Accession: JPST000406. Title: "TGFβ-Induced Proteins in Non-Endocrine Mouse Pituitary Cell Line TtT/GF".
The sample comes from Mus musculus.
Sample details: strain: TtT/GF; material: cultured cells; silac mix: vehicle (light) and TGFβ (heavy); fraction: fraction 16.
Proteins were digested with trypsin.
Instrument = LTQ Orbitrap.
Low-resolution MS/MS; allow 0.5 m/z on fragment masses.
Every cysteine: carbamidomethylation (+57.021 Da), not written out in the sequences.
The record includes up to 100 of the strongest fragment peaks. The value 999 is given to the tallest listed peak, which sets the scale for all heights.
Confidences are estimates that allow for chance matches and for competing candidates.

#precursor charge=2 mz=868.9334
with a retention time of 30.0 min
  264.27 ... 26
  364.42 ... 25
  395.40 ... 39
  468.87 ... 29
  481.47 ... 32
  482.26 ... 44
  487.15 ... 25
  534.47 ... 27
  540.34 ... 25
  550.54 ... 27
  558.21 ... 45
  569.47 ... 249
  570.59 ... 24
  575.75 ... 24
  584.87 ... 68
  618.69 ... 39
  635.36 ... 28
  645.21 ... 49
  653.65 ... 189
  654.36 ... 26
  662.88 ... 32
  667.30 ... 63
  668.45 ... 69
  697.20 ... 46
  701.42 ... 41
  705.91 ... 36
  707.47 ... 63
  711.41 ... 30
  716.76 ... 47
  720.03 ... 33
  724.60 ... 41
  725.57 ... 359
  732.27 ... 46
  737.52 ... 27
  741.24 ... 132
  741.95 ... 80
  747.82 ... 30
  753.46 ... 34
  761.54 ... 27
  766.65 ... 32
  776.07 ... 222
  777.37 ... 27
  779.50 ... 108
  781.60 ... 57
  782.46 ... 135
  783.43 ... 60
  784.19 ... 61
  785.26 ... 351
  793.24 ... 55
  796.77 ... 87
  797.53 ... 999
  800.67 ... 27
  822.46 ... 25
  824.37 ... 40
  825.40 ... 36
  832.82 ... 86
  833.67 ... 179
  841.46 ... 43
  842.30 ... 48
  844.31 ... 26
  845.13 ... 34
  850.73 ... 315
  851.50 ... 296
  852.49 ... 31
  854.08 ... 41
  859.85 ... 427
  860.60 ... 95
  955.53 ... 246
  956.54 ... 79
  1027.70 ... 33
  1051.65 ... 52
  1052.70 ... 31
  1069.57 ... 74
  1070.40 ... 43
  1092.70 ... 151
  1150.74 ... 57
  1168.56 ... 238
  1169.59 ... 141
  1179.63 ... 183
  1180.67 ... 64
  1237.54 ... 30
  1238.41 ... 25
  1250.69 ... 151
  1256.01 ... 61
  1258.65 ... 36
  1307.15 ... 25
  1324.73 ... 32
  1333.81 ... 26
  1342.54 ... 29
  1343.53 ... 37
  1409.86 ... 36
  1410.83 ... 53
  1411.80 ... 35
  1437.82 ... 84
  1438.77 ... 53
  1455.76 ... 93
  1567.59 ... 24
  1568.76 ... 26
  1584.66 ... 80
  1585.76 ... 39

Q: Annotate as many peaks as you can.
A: y3 at 395.40; y4 at 482.26; y5 at 569.47; y6 at 668.45; y7 at 781.60; y9 at 955.53; y10 at 1092.70; y11 at 1179.63; y12 at 1250.69; y13 at 1410.83; y13++ at 705.91; y14++ at 741.24; y15 at 1568.76; y15++ at 785.26; y16++ at 833.67; b5 at 487.15; b6 at 558.21; b7 at 645.21; b8 at 782.46; b11 at 1069.57; b12 at 1168.56; b15 at 1455.76; y2-H2O at 264.27; y15-H2O++ at 776.07; b6-H2O at 540.34; b13-H2O at 1237.54; b14-H2O at 1324.73; b15-H2O at 1437.82; precursor-H2O++ at 859.85; y5 M+1 at 570.59; b8 M+1 at 783.43; b11 M+1 at 1070.40; b12 M+1 at 1169.59; y11 M+1 at 1180.67; b13-H2O M+1 at 1238.41; y13 M+1 at 1411.80; b15-H2O M+1 at 1438.77

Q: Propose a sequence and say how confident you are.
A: APSACASHSSLVSSIEK[Label:13C(6)] [99%]